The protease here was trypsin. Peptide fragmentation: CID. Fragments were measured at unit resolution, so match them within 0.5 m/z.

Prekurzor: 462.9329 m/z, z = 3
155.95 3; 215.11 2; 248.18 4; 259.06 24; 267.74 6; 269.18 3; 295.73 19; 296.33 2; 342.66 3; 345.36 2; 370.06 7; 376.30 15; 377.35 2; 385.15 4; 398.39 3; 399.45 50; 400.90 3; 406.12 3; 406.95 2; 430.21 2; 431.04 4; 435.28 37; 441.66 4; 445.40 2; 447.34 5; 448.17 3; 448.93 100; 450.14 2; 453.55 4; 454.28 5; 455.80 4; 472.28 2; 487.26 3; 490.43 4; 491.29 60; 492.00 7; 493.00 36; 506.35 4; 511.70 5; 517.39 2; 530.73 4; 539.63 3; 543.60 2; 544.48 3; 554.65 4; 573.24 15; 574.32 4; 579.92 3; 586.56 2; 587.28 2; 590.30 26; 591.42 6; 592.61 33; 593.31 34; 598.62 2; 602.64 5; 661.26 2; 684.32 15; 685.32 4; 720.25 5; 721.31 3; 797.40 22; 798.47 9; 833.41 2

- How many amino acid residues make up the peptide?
  7 amino acid residues.

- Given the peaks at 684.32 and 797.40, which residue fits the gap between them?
  The difference is 113.08, which corresponds to leucine or isoleucine (L/I), residue mass 113.08.

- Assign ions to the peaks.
  y3²⁺ (295.73) | y1 (376.30) | b4²⁺ (399.45) | b5²⁺ (448.93) | y2 (491.29) | y3-NH3 (573.24) | y3-NH3 isotope (574.32) | y3 (590.30) | y3 isotope (591.42) | b3 (684.32) | b3 isotope (685.32) | b4 (797.40) | b4 isotope (798.47)

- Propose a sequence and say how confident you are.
  [TMT6plex]-FC[Carbamidomethyl]FLVDK[TMT6plex] (prob. 0.99)

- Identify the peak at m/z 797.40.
  The peak at m/z 797.40 is assigned to b4, which represents the first 4 residues (FCFL), charge 1+.

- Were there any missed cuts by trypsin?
  The peptide contains none.

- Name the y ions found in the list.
  y1, y2 and y3.